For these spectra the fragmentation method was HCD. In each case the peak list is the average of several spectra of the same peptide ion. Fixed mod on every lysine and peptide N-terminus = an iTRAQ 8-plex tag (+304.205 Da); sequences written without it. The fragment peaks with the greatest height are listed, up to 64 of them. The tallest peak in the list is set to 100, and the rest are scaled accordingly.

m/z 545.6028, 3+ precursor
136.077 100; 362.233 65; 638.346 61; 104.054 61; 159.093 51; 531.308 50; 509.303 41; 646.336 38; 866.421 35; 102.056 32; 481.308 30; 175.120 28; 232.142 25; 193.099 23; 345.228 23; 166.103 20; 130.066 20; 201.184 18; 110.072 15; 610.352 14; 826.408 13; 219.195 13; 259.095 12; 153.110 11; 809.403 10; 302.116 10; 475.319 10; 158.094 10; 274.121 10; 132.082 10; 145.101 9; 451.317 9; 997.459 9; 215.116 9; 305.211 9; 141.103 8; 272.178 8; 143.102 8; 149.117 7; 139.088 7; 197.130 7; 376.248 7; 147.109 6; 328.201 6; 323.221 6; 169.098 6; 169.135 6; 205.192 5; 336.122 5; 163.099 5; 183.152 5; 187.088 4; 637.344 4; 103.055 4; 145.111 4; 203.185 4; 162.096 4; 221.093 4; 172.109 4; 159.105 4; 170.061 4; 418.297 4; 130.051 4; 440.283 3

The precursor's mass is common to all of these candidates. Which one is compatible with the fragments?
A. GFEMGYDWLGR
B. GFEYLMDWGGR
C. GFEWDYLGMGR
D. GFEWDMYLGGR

(A)

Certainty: 99%
What each peak is:
175.120 → y1
232.142 → y2
345.228 → y3
531.308 → y4
646.336 → y5
809.403 → y6
866.421 → y7
997.459 → y8
362.233 → b1
509.303 → b2
638.346 → b3
826.408 → b5
158.094 → y1-NH3
215.116 → y2-NH3
328.201 → y3-NH3
481.308 → a2
610.352 → a3
193.099 → int. GY-CO
221.093 → int. GY
274.121 → int. DW-CO
302.116 → int. DW
336.122 → int. GYD
102.056 → immonium E
104.054 → immonium M
136.077 → immonium Y
159.093 → immonium W
305.211 → intact tag